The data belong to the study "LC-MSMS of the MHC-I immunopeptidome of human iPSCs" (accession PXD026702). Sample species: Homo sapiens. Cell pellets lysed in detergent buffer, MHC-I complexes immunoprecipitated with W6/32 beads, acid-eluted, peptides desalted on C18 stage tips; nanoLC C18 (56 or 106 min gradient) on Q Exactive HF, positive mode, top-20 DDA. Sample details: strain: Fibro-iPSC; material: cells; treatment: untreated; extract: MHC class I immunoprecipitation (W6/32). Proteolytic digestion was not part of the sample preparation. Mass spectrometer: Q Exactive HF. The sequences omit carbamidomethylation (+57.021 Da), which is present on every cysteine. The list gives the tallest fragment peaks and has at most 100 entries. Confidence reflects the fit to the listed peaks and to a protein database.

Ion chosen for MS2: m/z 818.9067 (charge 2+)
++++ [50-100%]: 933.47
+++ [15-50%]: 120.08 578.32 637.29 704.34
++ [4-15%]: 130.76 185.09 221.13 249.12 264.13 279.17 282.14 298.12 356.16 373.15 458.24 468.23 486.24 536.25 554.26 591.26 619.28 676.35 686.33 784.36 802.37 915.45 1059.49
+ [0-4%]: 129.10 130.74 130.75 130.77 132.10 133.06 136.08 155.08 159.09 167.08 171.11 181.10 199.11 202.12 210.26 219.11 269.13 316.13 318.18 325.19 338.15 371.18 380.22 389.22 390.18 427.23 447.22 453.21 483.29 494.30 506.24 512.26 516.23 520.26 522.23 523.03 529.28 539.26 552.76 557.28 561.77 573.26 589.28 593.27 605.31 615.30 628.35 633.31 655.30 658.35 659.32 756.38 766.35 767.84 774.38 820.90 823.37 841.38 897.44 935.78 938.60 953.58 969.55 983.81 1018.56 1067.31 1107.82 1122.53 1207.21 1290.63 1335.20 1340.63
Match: FAPSMGLPGGGSPTTFL
Confidence: secure
Mods: none
Elemental formula: C75H113N17O22S
Calculated monoisotopic mass: 1635.7967 Da
Error: +1.3 ppm
Intensity explained: 57%
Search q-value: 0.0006
Protein match: mRNA decay activator protein ZFP36L1 (ZFP36L1, Q07352)
Neutral mass: 1635.799 Da
Annotation:
120.08: Imm-F
132.10: y1+
155.08: internal PG
167.08: internal PS-H2O
171.11: internal GL
181.10: internal PT-H2O
185.09: internal PS
199.11: internal PT
219.11: b2+
221.13: internal TF-CO
249.12: internal TF
269.13: internal PGGG
279.17: y2+
298.12: internal PSM-H2O
316.13: internal PSM
325.19: internal GLPG
356.16: internal PGGGS
373.15: internal PSMG
380.22: y3+
447.22: internal PTTF
453.21: internal PGGGSP
486.24: internal PSMGL
516.23: b5-H2O+
578.32: y5+
591.26: b6+
676.35: a7+
686.33: b7-H2O+
704.34: b7+
933.47: y10+
1059.49: b12+
1340.63: b15-H2O+